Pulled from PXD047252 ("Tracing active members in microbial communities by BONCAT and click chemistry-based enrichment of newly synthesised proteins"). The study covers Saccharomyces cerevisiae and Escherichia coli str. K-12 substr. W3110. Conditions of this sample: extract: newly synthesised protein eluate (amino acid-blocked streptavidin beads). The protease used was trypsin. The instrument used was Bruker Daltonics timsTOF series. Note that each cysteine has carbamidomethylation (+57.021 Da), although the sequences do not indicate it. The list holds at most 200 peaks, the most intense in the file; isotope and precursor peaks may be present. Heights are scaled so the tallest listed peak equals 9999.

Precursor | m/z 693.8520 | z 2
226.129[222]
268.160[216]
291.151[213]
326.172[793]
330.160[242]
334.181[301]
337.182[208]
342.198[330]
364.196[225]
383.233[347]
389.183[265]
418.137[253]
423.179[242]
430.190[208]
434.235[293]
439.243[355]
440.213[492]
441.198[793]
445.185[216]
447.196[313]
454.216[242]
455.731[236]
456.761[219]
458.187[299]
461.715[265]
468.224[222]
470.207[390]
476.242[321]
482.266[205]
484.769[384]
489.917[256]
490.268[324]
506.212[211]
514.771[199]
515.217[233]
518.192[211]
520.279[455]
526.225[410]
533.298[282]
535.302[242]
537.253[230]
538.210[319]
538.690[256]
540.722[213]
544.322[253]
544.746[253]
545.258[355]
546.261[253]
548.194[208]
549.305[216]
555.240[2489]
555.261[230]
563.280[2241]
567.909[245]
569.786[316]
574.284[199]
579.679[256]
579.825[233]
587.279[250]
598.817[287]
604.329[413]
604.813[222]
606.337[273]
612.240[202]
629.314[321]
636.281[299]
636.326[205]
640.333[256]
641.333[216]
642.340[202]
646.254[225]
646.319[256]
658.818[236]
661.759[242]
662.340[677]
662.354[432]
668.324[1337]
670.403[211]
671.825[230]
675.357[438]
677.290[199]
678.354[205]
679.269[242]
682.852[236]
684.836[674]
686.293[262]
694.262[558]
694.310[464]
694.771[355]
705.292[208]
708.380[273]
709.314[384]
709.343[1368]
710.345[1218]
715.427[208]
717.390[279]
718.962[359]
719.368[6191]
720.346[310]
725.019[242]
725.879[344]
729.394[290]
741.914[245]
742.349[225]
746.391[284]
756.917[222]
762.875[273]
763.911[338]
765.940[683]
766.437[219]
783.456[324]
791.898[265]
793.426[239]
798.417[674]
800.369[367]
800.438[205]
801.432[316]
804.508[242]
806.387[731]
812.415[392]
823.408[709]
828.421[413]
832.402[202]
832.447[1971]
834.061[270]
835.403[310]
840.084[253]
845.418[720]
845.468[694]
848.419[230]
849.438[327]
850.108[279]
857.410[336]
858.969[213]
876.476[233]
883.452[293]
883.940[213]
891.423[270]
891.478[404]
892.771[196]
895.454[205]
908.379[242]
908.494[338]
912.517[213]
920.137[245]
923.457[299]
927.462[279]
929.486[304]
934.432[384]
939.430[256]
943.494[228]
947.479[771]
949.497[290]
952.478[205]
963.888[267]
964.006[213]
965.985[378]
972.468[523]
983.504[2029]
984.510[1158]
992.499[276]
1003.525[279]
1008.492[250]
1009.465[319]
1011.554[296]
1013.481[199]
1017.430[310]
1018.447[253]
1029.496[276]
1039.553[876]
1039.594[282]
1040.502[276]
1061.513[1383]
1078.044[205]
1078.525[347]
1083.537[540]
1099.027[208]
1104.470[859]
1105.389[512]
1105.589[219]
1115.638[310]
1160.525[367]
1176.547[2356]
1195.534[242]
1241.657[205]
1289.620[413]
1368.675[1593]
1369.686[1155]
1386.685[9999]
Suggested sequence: PLDNDIGVSEATR (0.90)
Chemical formula: C57H95N17O23
Share of listed intensity explained: 38%
Protein match: Beta-galactosidase (lacZ, Q8X685)
Taxon: Escherichia coli
Termini: one end was not made by the enzyme
Assigned peaks: 326.172 b3, 423.179 b4-NH3, 440.213 b4, 458.187 int LDND, 476.242 y4, 538.210 b5-NH3, 545.258 y5-H2O, 546.261 y5-H2O M+1, 555.240 b5, 563.280 y5, 636.326 y12-H2O 2+, 640.333 a6, 641.333 a6 M+1, 662.340 y6, 668.324 b6, 684.836 p-H2O 2+, 719.368 y7, 832.447 y8, 929.486 y9-H2O, 947.479 y9, 1040.502 b10, 1061.513 y10, 1176.547 y11, 1195.534 b12-NH3, 1289.620 y12, 1386.685 p